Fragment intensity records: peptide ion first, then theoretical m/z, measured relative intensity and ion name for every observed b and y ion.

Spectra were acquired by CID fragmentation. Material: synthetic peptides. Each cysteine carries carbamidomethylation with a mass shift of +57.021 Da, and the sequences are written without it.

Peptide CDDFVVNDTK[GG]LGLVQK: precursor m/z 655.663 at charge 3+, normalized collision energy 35
244.166 10 "y4(2+)"
272.676 20 "y5(2+)"
275.171 100 "y2"
276.065 180 "b2"
329.218 50 "y6(2+)"
374.240 260 "y3"
391.092 320 "b3"
450.287 130 "y7(2+)"
487.324 160 "y4"
500.811 420 "y8(2+)"
538.160 220 "b4"
544.345 999 "y5"
558.325 220 "y9(2+)"
615.346 370 "y10(2+)"
637.229 529 "b5"
657.429 20 "y6"
664.880 130 "y11(2+)"
711.322 50 "b11(2+)"
714.414 619 "y12(2+)"
736.297 280 "b6"
739.833 40 "b12(2+)"
787.949 220 "y13(2+)"
796.375 40 "b13(2+)"
845.462 829 "y14(2+)"
850.340 70 "b7"
899.567 180 "y7"
902.976 60 "y15(2+)"
909.938 50 "b15(2+)"
965.367 80 "b8"
1000.615 70 "y8"
1066.415 60 "b9"
1115.642 50 "y9"
1229.685 40 "y10"

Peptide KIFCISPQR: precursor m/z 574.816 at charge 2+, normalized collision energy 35
175.119 20 "y1"
242.186 60 "b2"
244.135 10 "y4(2+)"
380.692 20 "y6(2+)"
389.255 50 "b3"
400.230 180 "y3"
454.226 40 "y7(2+)"
487.262 420 "y4"
510.768 20 "y8(2+)"
549.285 30 "b4"
600.346 240 "y5"
662.369 120 "b5"
749.401 80 "b6"
760.377 340 "y6"
907.445 999 "y7"
974.513 50 "b8"
1020.530 340 "y8"

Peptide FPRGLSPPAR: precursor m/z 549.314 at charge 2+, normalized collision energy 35
175.119 390 "y1"
245.128 50 "b2"
246.156 10 "y2"
320.692 20 "y6(2+)"
343.209 30 "y3"
349.203 20 "y7(2+)"
378.214 210 "b7(2+)"
401.230 180 "b3"
426.740 90 "b8(2+)"
427.254 500 "y8(2+)"
440.262 330 "y4"
458.251 70 "b4"
462.259 110 "b9(2+)"
475.780 210 "y9(2+)"
527.294 370 "y5"
571.335 80 "b5"
640.378 390 "y6"
658.367 370 "b6"
697.399 999 "y7"
755.420 60 "b7"
852.473 10 "b8"
853.500 30 "y8"
923.510 859 "b9"
950.553 50 "y9"

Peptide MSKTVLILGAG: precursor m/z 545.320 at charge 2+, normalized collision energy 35
204.098 140 "y3"
219.080 20 "b2"
317.182 529 "y4"
347.175 40 "b3"
387.233 20 "b7(2+)"
430.266 270 "y5"
436.284 10 "y9(2+)"
443.775 70 "b8(2+)"
448.222 40 "b4"
472.286 340 "b9(2+)"
479.800 410 "y10(2+)"
507.804 989 "b10(2+)"
642.419 70 "y7"
660.375 290 "b6"
743.466 60 "y8"
773.459 999 "b7"
871.561 50 "y9"
886.543 629 "b8"
943.565 140 "b9"
958.593 80 "y10"

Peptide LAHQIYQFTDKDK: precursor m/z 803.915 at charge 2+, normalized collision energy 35
262.140 30 "y2"
322.187 90 "b3"
390.235 120 "y3"
450.246 140 "b4"
505.262 50 "y4"
563.330 190 "b5"
606.309 60 "y5"
609.301 20 "b10(2+)"
643.325 50 "y10(2+)"
673.349 30 "b11(2+)"
711.854 999 "y11(2+)"
726.393 90 "b6"
730.862 190 "b12(2+)"
747.373 170 "y12(2+)"
753.378 130 "y6"
854.452 70 "b7"
881.436 80 "y7"
1001.520 70 "b8"
1044.500 410 "y8"
1102.568 90 "b9"
1157.584 340 "y9"
1217.595 240 "b10"
1285.642 170 "y10"
1345.690 50 "b11"
1422.701 10 "y11"
1460.717 30 "b12"

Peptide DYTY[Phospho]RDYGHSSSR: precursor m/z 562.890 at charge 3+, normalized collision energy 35
175.119 12 "y1"
262.151 35 "y2"
279.098 47 "b2"
287.141 282 "y5(2+)"
315.651 129 "y6(2+)"
349.183 82 "y3"
380.145 12 "b3"
390.142 12 "b5(2+)"
397.183 999 "y7(2+)"
436.215 529 "y4"
447.655 12 "b6(2+)"
454.696 24 "y8(2+)"
529.187 35 "b7(2+)"
532.747 59 "y9(2+)"
557.698 834 "b8(2+)"
573.274 71 "y5"
626.227 247 "b9(2+)"
630.295 106 "y6"
654.262 212 "y10(2+)"
669.743 47 "b10(2+)"
704.786 411 "y11(2+)"
713.259 12 "b11(2+)"
756.775 24 "b12(2+)"
779.276 82 "b5"
793.359 24 "y7"
894.303 458 "b6"
1057.366 47 "b7"
1114.388 71 "b8"

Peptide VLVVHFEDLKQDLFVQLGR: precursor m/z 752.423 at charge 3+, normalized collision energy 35
213.160 20 "b2"
232.140 30 "y2"
312.228 80 "b3"
345.224 40 "y3"
411.297 30 "b4"
473.283 160 "y4"
474.269 60 "y8(2+)"
526.792 20 "b9(2+)"
538.298 30 "y9(2+)"
548.355 90 "b5"
572.352 300 "y5"
590.840 30 "b10(2+)"
602.346 150 "y10(2+)"
654.869 140 "b11(2+)"
658.888 999 "y11(2+)"
695.424 140 "b6"
712.383 280 "b12(2+)"
716.401 170 "y12(2+)"
719.420 599 "y6"
768.925 100 "b13(2+)"
780.923 140 "y13(2+)"
824.466 90 "b7"
832.504 240 "y7"
842.459 160 "b14(2+)"
854.457 509 "y14(2+)"
891.993 130 "b15(2+)"
922.986 989 "y15(2+)"
939.493 519 "b8"
947.531 290 "y8"
956.022 50 "b16(2+)"
972.521 689 "y16(2+)"
1012.564 80 "b17(2+)"
1022.055 659 "y17(2+)"
1041.075 40 "b18(2+)"
1052.578 330 "b9"
1075.589 290 "y9"
1078.597 50 "y18(2+)"
1180.672 90 "b10"
1203.684 20 "y10"
1316.769 20 "y11"
1431.795 10 "y12"

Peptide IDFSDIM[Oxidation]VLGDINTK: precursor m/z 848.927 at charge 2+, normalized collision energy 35
248.160 20 "y2"
362.203 170 "y3"
376.187 40 "b3"
430.248 10 "y8(2+)"
463.219 50 "b4"
475.287 180 "y4"
503.766 10 "y9(2+)"
560.308 70 "y10(2+)"
578.246 140 "b5"
590.314 200 "y5"
617.821 10 "y11(2+)"
647.336 999 "y6"
661.337 50 "y12(2+)"
691.330 150 "b6"
734.871 170 "y13(2+)"
760.420 579 "y7"
838.365 100 "b7"
859.488 200 "y8"
937.434 270 "b8"
1006.524 430 "y9"
1050.518 350 "b9"
1107.539 80 "b10"
1119.608 140 "y10"
1222.566 80 "b11"
1234.635 110 "y11"
1321.667 90 "y12"
1335.650 130 "b12"
1449.693 30 "b13"
1468.735 20 "y13"
1550.741 40 "b14"

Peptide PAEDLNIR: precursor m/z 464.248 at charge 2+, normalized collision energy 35
169.097 270 "b2"
175.119 50 "y1"
288.203 40 "y2"
298.140 120 "b3"
315.682 10 "y5(2+)"
402.246 140 "y3"
413.167 220 "b4"
415.722 20 "y7(2+)"
515.330 340 "y4"
526.251 50 "b5"
630.357 370 "y5"
640.294 30 "b6"
753.378 30 "b7"
759.400 999 "y6"
830.437 430 "y7"

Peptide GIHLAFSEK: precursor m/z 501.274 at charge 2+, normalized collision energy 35
291.150 20 "y5(2+)"
308.172 190 "b3"
363.187 50 "y3"
416.222 999 "y7(2+)"
421.256 120 "b4"
472.764 30 "y8(2+)"
492.293 320 "b5"
510.256 70 "y4"
581.293 270 "y5"
639.361 40 "b6"
694.377 390 "y6"
726.393 20 "b7"
831.436 100 "y7"
855.436 40 "b8"

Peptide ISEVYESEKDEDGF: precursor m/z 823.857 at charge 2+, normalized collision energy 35
330.166 70 "b3"
338.135 80 "y3"
429.234 150 "b4"
467.177 20 "y4"
528.212 20 "y9(2+)"
582.204 60 "y5"
590.772 130 "b10(2+)"
592.298 120 "b5"
609.743 30 "y10(2+)"
655.293 90 "b11(2+)"
659.278 60 "y11(2+)"
710.299 350 "y6"
712.807 719 "b12(2+)"
721.340 190 "b6"
723.799 999 "y12(2+)"
741.318 569 "b13(2+)"
767.315 70 "y13(2+)"
808.372 50 "b7"
839.342 180 "y7"
926.374 659 "y8"
937.415 140 "b8"
1055.416 480 "y9"
1065.510 110 "b9"
1180.537 120 "b10"
1218.480 679 "y10"
1309.579 370 "b11"
1317.548 150 "y11"
1424.606 160 "b12"
1446.591 70 "y12"
1481.628 40 "b13"
1533.623 20 "y13"

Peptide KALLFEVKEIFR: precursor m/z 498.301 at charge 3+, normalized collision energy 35
175.119 20 "y1"
200.139 10 "b2"
322.187 30 "y2"
346.708 80 "y5(2+)"
396.242 370 "y6(2+)"
401.247 10 "b7(2+)"
426.307 20 "b4"
435.271 80 "y3"
460.764 10 "y7(2+)"
529.816 10 "b9(2+)"
534.298 110 "y8(2+)"
564.314 280 "y4"
573.376 20 "b5"
590.840 140 "y9(2+)"
647.382 430 "y10(2+)"
682.900 999 "y11(2+)"
692.409 80 "y5"
702.419 140 "b6"
791.477 30 "y6"
801.487 50 "b7"
920.520 10 "y7"
1067.588 10 "y8"

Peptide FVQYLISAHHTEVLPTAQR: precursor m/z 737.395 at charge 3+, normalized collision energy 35
247.144 70 "b2"
286.661 30 "y5(2+)"
303.178 10 "y2"
374.215 30 "y3"
375.203 150 "b3"
457.259 20 "y8(2+)"
475.262 30 "y4"
507.783 20 "y9(2+)"
530.285 20 "b9(2+)"
538.266 140 "b4"
572.315 709 "y5"
576.312 100 "y10(2+)"
598.814 20 "b10(2+)"
644.841 140 "y11(2+)"
649.338 629 "b11(2+)"
651.350 160 "b5"
680.360 180 "y12(2+)"
685.399 180 "y6"
713.859 230 "b12(2+)"
723.876 729 "y13(2+)"
763.394 490 "b13(2+)"
764.434 110 "b6"
780.418 400 "y14(2+)"
784.468 130 "y7"
819.936 509 "b14(2+)"
836.960 609 "y15(2+)"
851.466 50 "b7"
868.462 20 "b15(2+)"
913.510 140 "y8"
918.986 999 "b16(2+)"
982.521 739 "y17(2+)"
1014.558 140 "y9"
1018.534 20 "b18(2+)"
1032.055 40 "y18(2+)"
1059.562 30 "b9"
1151.617 50 "y10"
1196.621 40 "b10"
1446.745 10 "y13"

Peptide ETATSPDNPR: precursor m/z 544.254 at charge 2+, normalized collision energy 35
231.098 20 "b2"
272.172 160 "y2"
299.651 40 "y5(2+)"
302.135 20 "b3"
343.167 20 "y6(2+)"
386.215 90 "y3"
393.691 40 "y7(2+)"
403.182 50 "b4"
429.209 40 "y8(2+)"
490.214 60 "b5"
501.242 20 "y4"
598.294 999 "y5"
685.326 460 "y6"
786.374 120 "y7"
816.337 20 "b8"
857.411 90 "y8"